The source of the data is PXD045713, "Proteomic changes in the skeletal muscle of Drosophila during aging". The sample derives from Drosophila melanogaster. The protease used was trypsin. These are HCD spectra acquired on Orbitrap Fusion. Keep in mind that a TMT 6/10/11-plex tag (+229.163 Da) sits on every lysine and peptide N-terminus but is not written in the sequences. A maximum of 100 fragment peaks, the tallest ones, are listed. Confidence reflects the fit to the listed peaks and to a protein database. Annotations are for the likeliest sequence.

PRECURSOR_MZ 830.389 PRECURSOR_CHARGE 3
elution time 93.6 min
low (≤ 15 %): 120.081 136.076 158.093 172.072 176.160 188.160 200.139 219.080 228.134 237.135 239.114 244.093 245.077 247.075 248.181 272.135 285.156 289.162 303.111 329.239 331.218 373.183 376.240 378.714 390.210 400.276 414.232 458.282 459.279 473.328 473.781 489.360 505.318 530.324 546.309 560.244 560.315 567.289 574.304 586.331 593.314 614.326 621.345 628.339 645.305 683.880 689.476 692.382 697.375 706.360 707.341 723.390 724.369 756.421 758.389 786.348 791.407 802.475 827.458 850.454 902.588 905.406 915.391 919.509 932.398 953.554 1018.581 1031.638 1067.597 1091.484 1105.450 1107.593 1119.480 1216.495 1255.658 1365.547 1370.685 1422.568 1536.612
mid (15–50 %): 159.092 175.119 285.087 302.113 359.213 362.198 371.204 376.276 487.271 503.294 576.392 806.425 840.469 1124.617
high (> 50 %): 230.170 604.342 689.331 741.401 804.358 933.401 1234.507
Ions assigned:
mz,ion
175.119,y1+
289.162,y2+
390.210,y3+
503.294,y4+
604.342,y5+
741.401,y6+
371.204,y6++
840.469,y7+
953.554,y8+
1067.597,y9+
1124.617,y10+
1255.658,y11+
628.339,y11++
1370.685,y12+
359.213,b1+
487.271,b2+
574.304,b3+
689.331,b4+
804.358,b5+
933.401,b6+
1119.480,b7+
1234.507,b8+
1365.547,b9+
1422.568,b10+
1536.612,b11+
158.093,y1-NH3+
272.135,y2-NH3+
373.183,y3-NH3+
586.331,y5-H2O+
723.390,y6-H2O+
724.369,y6-NH3+
362.198,y6-H2O++
1107.593,y10-NH3+
786.348,b5-H2O+
915.391,b6-H2O+
1216.495,b8-H2O+
331.218,a1+
459.279,a2+
546.309,a3+
905.406,a6+
1091.484,a7+
172.072,internal GN
200.139,internal NL-CO
219.080,internal DM-CO
228.134,internal NL
237.135,internal VH
239.114,internal HT
245.077,internal DE
247.075,internal DM
285.156,internal GNL
302.113,internal WD
303.111,internal MGN
159.092,imm W
230.170,intact tag
Peptide: EQSDDEWDMGNLVHTLTNR (99%)
Modified residues: only the fixed ones; Bonds covered: 18 of 18; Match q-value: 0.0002; Observed mass: 2488.145 Da; Stretches of unproven order: none